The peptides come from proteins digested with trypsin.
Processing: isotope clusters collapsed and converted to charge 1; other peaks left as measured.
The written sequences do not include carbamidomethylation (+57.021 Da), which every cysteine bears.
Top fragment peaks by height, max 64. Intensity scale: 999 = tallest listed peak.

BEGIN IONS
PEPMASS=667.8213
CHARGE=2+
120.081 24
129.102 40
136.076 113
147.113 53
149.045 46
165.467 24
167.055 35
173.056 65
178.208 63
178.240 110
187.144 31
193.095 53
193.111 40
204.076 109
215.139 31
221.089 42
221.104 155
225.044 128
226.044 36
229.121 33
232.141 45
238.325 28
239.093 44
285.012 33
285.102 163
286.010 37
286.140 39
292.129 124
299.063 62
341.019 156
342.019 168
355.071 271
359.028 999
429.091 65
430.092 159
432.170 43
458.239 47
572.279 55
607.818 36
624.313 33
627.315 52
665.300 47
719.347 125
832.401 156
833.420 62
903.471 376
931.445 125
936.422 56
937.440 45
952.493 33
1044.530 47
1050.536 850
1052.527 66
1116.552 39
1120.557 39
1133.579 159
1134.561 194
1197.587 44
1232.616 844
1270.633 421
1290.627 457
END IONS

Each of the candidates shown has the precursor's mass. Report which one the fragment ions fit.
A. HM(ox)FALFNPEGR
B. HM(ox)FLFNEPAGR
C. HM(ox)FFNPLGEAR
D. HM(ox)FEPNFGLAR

A - HM(ox)FALFNPEGR. Matched b and y ions by option: 9 for A, 6 for B, 5 for C and 5 for D.

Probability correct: 99%
Fragment annotation: y2 +GR (232.141), y4 +PE (458.239), y5 +N (572.279), y6 +F (719.347), y8 +AL (903.471), y9 +F (1050.536), y10 +M(ox) (1197.587), b2 +HM(ox) (285.102), b3 +F (432.170), y10-CH4SO (1133.579), b2-CH4SO (221.104), immonium F (120.081)